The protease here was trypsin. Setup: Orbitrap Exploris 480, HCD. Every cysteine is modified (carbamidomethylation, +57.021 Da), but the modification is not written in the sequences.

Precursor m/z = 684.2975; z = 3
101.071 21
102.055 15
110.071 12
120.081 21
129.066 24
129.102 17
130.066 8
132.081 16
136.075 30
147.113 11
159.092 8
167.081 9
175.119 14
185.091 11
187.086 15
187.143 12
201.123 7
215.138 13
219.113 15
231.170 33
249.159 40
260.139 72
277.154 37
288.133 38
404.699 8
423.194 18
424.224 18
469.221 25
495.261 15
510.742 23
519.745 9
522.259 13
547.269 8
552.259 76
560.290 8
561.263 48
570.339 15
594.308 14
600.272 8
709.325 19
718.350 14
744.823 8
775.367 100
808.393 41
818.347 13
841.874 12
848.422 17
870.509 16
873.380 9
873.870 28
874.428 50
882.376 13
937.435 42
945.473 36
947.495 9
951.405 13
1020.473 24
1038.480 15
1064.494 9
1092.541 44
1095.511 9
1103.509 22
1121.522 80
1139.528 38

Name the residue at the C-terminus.
The residue is lysine (K).

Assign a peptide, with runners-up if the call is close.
{"TWQFGDHDLGDEQVM[Oxidation]EK": "99%"}

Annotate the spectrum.
101.071: imm Q
102.055: imm E
110.071: imm H
120.081: imm F
129.102: y1-H2O
130.066: y2-NH3++
147.113: y1
159.092: imm W
260.139: a2
288.133: b2
423.194: y3
522.259: y4
744.823: y13++
818.347: y14++
873.380: y15-H2O++
873.870: y15-NH3++
882.376: y15++
951.405: y8
1064.494: y9